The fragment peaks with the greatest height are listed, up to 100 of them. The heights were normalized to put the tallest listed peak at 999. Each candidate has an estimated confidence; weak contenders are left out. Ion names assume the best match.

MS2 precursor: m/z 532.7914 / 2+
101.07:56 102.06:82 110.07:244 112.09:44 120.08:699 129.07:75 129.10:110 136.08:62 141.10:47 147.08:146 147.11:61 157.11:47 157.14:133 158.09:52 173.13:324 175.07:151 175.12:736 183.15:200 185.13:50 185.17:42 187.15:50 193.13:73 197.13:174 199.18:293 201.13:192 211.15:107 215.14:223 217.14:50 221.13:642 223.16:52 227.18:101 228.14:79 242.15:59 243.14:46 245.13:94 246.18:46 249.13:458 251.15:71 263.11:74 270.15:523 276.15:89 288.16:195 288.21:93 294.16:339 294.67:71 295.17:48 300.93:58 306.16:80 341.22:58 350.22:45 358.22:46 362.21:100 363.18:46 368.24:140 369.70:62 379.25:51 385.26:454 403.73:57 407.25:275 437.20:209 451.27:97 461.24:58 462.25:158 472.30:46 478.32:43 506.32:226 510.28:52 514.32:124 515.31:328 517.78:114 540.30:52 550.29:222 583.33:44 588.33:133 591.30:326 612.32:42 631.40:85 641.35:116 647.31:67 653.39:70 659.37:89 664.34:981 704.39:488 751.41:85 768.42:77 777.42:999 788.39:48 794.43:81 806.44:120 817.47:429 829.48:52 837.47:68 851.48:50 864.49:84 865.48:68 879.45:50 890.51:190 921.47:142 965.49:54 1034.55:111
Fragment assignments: 175.12 = y1 | 306.16 = y2 | 437.20 = y3 | 550.29 = y4 | 664.34 = y5 | 777.42 = y6 | 890.51 = y7 | 175.07 = b2 | 288.16 = b3 | 157.11 = y1-H2O | 158.09 = y1-NH3 | 647.31 = y5-NH3 | 270.15 = b3-H2O | 147.08 = a2 | 341.22 = int IIN | 112.09 = R-NH3 immonium
Proposed peptide: SSIINLMMR - near certain
Molecular formula: C44H81N13O13S2
Monoisotopic mass: 1063.5518 Da
Mass error: +15.4 ppm
Explained intensity: 29%
Bond coverage: 7 of 8
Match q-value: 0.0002
Protein: ABC transporter ATP-binding protein (exp, A0A1D2LNV4)
Position in protein: 390-398
Neutral mass: 1063.568 Da
Order not shown by the fragments: none
Looks chimeric with: ELTTRPNAPILDFAHYLR (4+), giving 243.14 = b2 | 288.21 = y2 | 451.27 = y3 | 588.33 = y4 | 659.37 = y5 | 806.44 = y6 | 921.47 = y7 | 1034.55 = y8

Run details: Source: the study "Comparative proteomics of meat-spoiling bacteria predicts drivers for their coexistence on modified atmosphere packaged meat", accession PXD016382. Experimental condition: material: bacterial cells; medium: meat simulation medium; time: exponential growth phase. Proteolytic enzyme: trypsin. For these measurements the instrument was Q Exactive HF-X and fragmentation was done by HCD.